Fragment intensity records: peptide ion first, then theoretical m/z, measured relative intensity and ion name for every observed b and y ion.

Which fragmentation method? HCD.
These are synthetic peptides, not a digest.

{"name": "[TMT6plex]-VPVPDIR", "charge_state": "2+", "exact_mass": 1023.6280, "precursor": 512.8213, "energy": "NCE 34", "masses": [175.119, 288.203, 329.239, 500.283, 525.360, 696.404, 737.440], "heights": [186, 1000, 698, 47, 163, 512, 372], "label": ["y1", "y2", "b1", "y4", "b3", "y6", "b5"]}

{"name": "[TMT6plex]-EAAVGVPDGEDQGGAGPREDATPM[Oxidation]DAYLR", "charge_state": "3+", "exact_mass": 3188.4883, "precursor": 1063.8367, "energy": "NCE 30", "masses": [175.119, 359.213, 430.250, 501.287, 522.303, 600.355, 657.377, 756.445, 960.947, 968.525, 1053.503, 1069.003, 1111.493, 1269.616], "heights": [286, 286, 286, 428, 1000, 428, 428, 857, 286, 571, 286, 286, 286, 428], "label": ["y1", "b1", "b2", "b3", "y4", "b4", "b5", "b6", "y18^2", "b8", "y9", "b20^2", "y21^2", "b11"]}

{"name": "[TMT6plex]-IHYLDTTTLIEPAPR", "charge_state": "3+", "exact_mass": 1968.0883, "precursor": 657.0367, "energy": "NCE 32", "masses": [175.119, 220.634, 240.660, 272.172, 322.192, 343.254, 378.734, 436.247, 440.262, 480.313, 486.771, 537.295, 569.304, 587.819, 643.377, 644.361, 663.867, 682.388, 700.903, 756.461, 795.472, 849.469, 871.488, 896.520, 897.996, 972.535, 997.568, 1098.615, 1174.631, 1213.642], "heights": [108, 54, 54, 81, 216, 135, 108, 487, 1000, 351, 270, 81, 541, 81, 324, 108, 27, 703, 27, 108, 351, 54, 189, 324, 54, 54, 135, 81, 27, 135], "label": ["y1", "y4^2", "b2^2", "y2", "b3^2", "b1", "b4^2", "b5^2", "y4", "b2", "b6^2", "b7^2", "y5", "b8^2", "b3", "b9^2", "y12^2", "y6", "b10^2", "b4", "y7", "b13^2", "b5", "y8", "b14^2", "b6", "y9", "y10", "b8", "y11"]}

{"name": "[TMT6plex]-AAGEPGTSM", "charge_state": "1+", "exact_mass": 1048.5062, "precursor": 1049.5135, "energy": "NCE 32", "masses": [237.090, 301.207, 338.138, 372.244, 429.266, 492.212, 558.308, 655.361, 712.383, 813.430, 900.462], "heights": [10, 160, 10, 180, 180, 230, 1000, 50, 70, 90, 60], "label": ["y2", "b1", "y3", "b2", "b3", "y5", "b4", "b5", "b6", "b7", "b8"]}

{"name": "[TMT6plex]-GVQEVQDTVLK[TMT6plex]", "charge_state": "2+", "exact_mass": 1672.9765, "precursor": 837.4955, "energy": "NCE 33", "masses": [287.192, 376.276, 386.260, 489.360, 514.319, 588.428, 643.361, 689.476, 742.430, 804.503, 870.488, 932.561, 985.515, 1031.630, 1086.563, 1160.672, 1185.631, 1288.731, 1298.715], "heights": [280, 1000, 550, 670, 400, 210, 800, 840, 430, 260, 240, 330, 710, 210, 200, 120, 220, 130, 190], "label": ["b1", "y1", "b2", "y2", "b3", "y3", "b4", "y4", "b5", "y5", "b6", "y6", "b7", "y7", "b8", "y8", "b9", "y9", "b10"]}

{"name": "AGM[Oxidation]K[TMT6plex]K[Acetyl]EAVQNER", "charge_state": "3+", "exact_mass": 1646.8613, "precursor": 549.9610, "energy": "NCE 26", "masses": [175.119, 276.101, 304.162, 317.183, 402.236, 418.204, 466.757, 502.276, 508.262, 546.263, 551.810, 615.839, 633.359, 645.331, 686.891, 716.369, 803.465, 845.411, 1015.517], "heights": [170, 90, 90, 120, 490, 210, 860, 400, 100, 660, 240, 130, 100, 460, 400, 1000, 90, 790, 80], "label": ["y1", "b3", "y2", "b4^2", "b5^2", "y3", "b6^2", "b7^2", "y8^2", "y4", "b8^2", "b9^2", "b4", "y5", "y9^2", "y6", "b5", "y7", "y8"]}

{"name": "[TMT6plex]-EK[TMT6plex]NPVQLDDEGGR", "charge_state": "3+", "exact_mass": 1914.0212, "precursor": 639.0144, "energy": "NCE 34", "masses": [175.119, 232.140, 289.162, 358.739, 359.213, 415.760, 418.204, 464.287, 513.821, 533.231, 543.265, 577.850, 648.258, 691.906, 716.471, 749.419, 761.342, 778.915, 813.941, 830.514, 870.962, 889.401, 988.469, 1026.635, 1085.522, 1199.565], "heights": [170, 20, 470, 170, 110, 900, 1000, 320, 850, 410, 30, 480, 150, 240, 20, 330, 150, 40, 80, 60, 60, 190, 20, 20, 80, 20], "label": ["y1", "y2", "y3", "b2^2", "b1", "b3^2", "y4", "b4^2", "b5^2", "y5", "y10^2", "b6^2", "y6", "b8^2", "b2", "b9^2", "y7", "y12^2", "b10^2", "b3", "b12^2", "y8", "y9", "b5", "y10", "y11"]}

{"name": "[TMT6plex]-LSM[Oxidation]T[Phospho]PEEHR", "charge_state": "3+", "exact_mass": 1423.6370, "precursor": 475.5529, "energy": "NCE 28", "masses": [156.593, 175.119, 221.114, 312.178, 334.162, 343.254, 430.286, 441.220, 570.263, 577.322, 667.316, 758.336, 1113.474], "heights": [50, 230, 30, 290, 1000, 110, 380, 360, 300, 220, 510, 30, 20], "label": ["y2^2", "y1", "y3^2", "y2", "y5^2", "b1", "b2", "y3", "y4", "b3", "y5", "b4", "b7"]}

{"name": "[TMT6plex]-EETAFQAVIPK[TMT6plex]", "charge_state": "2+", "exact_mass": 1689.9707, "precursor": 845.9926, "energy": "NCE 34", "masses": [359.213, 376.276, 473.328, 488.255, 586.413, 589.303, 660.340, 685.481, 756.518, 807.409, 884.577, 935.467, 1006.504, 1031.645, 1102.682, 1105.573, 1203.730, 1218.657], "heights": [60, 90, 1000, 70, 150, 80, 190, 50, 70, 140, 30, 130, 230, 30, 20, 270, 30, 230], "label": ["b1", "y1", "y2", "b2", "y3", "b3", "b4", "y4", "y5", "b5", "y6", "b6", "b7", "y7", "y8", "b8", "y9", "b9"]}

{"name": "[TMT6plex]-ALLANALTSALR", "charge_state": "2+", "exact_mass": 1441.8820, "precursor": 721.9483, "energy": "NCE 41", "masses": [175.119, 288.203, 301.207, 359.240, 414.291, 446.272, 527.375, 547.320, 598.413, 660.404, 712.456, 731.441, 783.493, 845.484, 896.577, 916.521, 997.624, 1029.605, 1084.656, 1142.689, 1155.693], "heights": [750, 80, 1000, 90, 800, 100, 540, 90, 400, 70, 600, 140, 690, 190, 180, 380, 80, 310, 30, 300, 20], "label": ["y1", "y2", "b1", "y3", "b2", "y4", "b3", "y5", "b4", "y6", "b5", "y7", "b6", "y8", "b7", "y9", "b8", "y10", "b9", "y11", "b10"]}

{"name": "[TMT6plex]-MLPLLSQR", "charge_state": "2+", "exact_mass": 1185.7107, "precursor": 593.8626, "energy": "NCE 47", "masses": [175.119, 303.178, 361.211, 390.210, 474.295, 503.294, 571.348, 616.378, 684.432, 713.430, 797.516, 826.515], "heights": [620, 80, 1000, 100, 870, 70, 110, 30, 250, 180, 30, 50], "label": ["y1", "y2", "b1", "y3", "b2", "y4", "b3", "y5", "b4", "y6", "b5", "y7"]}

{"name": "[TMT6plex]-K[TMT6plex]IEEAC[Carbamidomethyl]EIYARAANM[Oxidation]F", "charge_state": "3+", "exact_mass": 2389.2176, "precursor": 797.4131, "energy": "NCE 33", "masses": [166.086, 294.218, 313.122, 350.760, 363.174, 415.281, 427.165, 479.802, 515.321, 587.428, 595.336, 659.857, 700.512, 716.400, 725.340, 796.377, 797.931, 829.555, 833.450, 911.500, 947.019, 958.597, 959.440, 982.537, 1029.635, 1039.559, 1072.524, 1201.567, 1318.708, 1361.598], "heights": [90, 180, 60, 100, 20, 430, 20, 590, 300, 80, 440, 1000, 30, 540, 30, 80, 410, 60, 100, 50, 30, 70, 110, 60, 50, 120, 50, 40, 70, 20], "label": ["y1", "b1^2", "y2", "b2^2", "y6^2", "b3^2", "y3", "b4^2", "b5^2", "b1", "b6^2", "b7^2", "b2", "b8^2", "y6", "y7", "b9^2", "b3", "b10^2", "b11^2", "b12^2", "b4", "y8", "b13^2", "b5", "b14^2", "y9", "y10", "b7", "y11"]}

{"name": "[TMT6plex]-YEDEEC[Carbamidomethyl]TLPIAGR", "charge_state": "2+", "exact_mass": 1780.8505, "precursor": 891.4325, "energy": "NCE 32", "masses": [175.119, 232.140, 303.178, 393.234, 416.262, 513.314, 522.276, 626.398, 637.303, 766.346, 887.477, 895.388, 1016.519, 1055.419, 1145.562, 1156.467, 1260.589, 1269.551, 1389.631, 1479.688, 1607.746], "heights": [380, 110, 220, 330, 60, 550, 330, 160, 1000, 250, 270, 310, 280, 130, 710, 410, 290, 480, 260, 60, 130], "label": ["y1", "y2", "y3", "b1", "y4", "y5", "b2", "y6", "b3", "b4", "y8", "b5", "y9", "b6", "y10", "b7", "y11", "b8", "y12", "b10", "b12"]}